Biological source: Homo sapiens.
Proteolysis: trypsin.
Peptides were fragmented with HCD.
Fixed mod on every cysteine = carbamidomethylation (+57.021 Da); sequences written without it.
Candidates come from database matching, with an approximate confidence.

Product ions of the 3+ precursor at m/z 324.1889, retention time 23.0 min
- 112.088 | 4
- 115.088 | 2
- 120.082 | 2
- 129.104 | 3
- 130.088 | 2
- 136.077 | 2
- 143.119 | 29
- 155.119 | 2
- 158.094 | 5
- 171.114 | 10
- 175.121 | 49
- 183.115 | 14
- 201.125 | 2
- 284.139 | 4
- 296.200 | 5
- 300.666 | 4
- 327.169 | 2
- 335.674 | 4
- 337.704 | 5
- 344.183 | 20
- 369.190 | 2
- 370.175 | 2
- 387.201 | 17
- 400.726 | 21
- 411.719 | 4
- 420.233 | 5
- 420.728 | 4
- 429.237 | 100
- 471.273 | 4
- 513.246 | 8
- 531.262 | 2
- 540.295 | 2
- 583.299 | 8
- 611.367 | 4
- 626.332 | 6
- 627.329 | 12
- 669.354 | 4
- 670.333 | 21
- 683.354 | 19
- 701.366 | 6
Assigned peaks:
  175.12 y(1)
  387.20 y(3)
  300.67 y(5)^2+
  344.18 y(6)^2+
  400.73 y(7)^2+
  429.24 y(8)^2+
  171.11 b(2)
  158.09 y(1)-NH3
  369.19 y(3)-H2O
  370.18 y(3)-NH3
  583.30 y(5)-NH3
  669.35 y(6)-H2O
  670.33 y(6)-NH3
  335.67 y(6)-NH3^2+
  420.23 y(8)-H2O^2+
  420.73 y(8)-NH3^2+
  143.12 a(2)
  183.12 internal LS-H2O
  201.13 internal LS
  112.09 immonium R-NH3
Candidate: LGLSGRPDR, probability 99%
Mods: none
Calculated mass: 969.5356 Da
Mass error: +9.6 ppm
Cleavages seen: 6 of 8
Protein match: Phosphorylase b kinase regulatory subunit beta (PHKB, Q93100)
Taxon: Homo sapiens
Measured neutral mass: 969.545 Da